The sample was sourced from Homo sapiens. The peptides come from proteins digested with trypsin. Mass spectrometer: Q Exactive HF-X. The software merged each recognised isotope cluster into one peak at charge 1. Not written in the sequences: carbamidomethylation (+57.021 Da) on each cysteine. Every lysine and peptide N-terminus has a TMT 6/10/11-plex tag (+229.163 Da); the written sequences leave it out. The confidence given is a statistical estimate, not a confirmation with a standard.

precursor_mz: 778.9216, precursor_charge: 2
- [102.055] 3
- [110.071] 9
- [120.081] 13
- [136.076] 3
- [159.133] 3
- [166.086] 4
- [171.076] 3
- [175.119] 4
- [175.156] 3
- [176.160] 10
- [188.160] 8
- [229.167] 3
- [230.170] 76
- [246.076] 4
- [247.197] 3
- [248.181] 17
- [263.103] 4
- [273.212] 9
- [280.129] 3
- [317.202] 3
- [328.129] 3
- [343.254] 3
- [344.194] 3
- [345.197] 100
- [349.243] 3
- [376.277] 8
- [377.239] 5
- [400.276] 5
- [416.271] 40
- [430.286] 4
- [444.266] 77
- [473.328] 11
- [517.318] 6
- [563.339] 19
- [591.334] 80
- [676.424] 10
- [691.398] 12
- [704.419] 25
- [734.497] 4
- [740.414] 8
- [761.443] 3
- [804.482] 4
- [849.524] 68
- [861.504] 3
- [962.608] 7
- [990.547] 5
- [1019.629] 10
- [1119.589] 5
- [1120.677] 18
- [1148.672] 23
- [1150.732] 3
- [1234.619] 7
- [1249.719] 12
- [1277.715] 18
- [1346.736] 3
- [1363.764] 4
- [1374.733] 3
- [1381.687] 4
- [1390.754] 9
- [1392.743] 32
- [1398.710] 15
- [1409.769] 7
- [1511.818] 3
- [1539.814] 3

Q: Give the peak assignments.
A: 166.086 [y1 +F], 280.129 [y2 +N], 377.239 [b1 +F], 734.497 [b2 +K], 849.524 [b3 +D], 962.608 [b4 +L], 1019.629 [b5 +G], 1148.672 [b6 +E], 1277.715 [b7 +E], 263.103 [y2-NH3], 1374.733 [b8-NH3], 349.243 [a1], 1120.677 [a6], 1249.719 [a7], 102.055 [imm(E)], 120.081 [imm(F)], 230.170 [whole tag]

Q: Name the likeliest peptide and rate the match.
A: FKDLGEENF, confident

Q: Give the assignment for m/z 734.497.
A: What appears at m/z 734.497 is b2, namely the first 2 residues (FK), charge 1+.

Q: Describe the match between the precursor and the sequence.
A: Error in ppm: -0.1 (calculated m/z 778.9217).

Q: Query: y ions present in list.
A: y1 and y2.